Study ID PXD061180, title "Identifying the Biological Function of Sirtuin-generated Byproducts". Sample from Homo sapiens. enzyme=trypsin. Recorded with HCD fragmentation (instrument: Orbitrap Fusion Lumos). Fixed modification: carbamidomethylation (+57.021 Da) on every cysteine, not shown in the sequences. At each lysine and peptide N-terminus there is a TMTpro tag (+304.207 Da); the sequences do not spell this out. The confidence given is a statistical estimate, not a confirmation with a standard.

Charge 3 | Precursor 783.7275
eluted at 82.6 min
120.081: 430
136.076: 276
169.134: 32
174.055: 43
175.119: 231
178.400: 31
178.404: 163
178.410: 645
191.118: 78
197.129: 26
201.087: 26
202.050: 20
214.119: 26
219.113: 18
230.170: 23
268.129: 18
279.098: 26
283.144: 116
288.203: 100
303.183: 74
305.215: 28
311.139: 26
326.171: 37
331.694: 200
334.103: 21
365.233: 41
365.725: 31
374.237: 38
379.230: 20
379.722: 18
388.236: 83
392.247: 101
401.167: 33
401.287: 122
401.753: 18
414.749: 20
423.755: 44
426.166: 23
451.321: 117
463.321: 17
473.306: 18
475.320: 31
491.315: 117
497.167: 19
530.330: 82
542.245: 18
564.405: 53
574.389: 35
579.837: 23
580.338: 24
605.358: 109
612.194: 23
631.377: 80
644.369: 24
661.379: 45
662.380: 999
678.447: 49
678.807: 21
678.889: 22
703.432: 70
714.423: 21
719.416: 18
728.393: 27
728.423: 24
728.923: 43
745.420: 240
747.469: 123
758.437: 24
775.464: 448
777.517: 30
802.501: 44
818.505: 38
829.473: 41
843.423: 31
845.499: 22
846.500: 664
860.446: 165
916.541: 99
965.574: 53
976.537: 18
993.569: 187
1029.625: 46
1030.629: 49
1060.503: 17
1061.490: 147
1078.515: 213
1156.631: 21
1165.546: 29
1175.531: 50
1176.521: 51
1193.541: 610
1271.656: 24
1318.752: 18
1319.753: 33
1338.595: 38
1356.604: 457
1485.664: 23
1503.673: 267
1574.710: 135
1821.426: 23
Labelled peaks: F immonium (120.081), Y immonium (136.076), y1 (175.119), int. AF-CO (191.118), int. VN (214.119), int. AF (219.113), int. YD (279.098), int. FY-CO (283.144), y2 (288.203), whole tag (305.215), int. FY (311.139), int. DW(+31.99) (334.103), b1 (392.247), y3 (401.287), int. FYD (426.166), a2 (463.321), b2-H2O (473.306), b2 (491.315), int. YDW(+31.99) (497.167), y4 (530.330), b3 (605.358), int. YDW(+31.99)D (612.194), y5 (631.377), b4-H2O (644.369), b4 (662.380), y10++ (678.807), y6-NH3 (728.393), y6 (745.420), a5 (747.469), b5-NH3 (758.437), b5 (775.464), a6 (818.505), b6-NH3 (829.473), y7-NH3 (843.423), b6 (846.500), y7 (860.446), a7 (965.574), b7-NH3 (976.537), b7 (993.569), y8-H2O (1060.503), y8-NH3 (1061.490), y8 (1078.515), b8 (1156.631), y9-H2O (1175.531), y9-NH3 (1176.521), y9 (1193.541), b9 (1271.656), y10-H2O (1338.595), y10 (1356.604), y11-H2O (1485.664), y11 (1503.673), y12 (1574.710)
Candidates, best first:
  SVNGLAFYDW(+31.99)DNTELIR, highly likely
Elemental formula: C99[13C]7H158N24[15N]2O34
Calculated mass: 2348.1609 Da
Matched intensity: 73%
Source protein: Coatomer subunit beta' (COPB2, P35606)
Residues: 443-459
Species: Homo sapiens
Precursor neutral mass: 2348.161 Da
Residues whose order the peaks leave open: none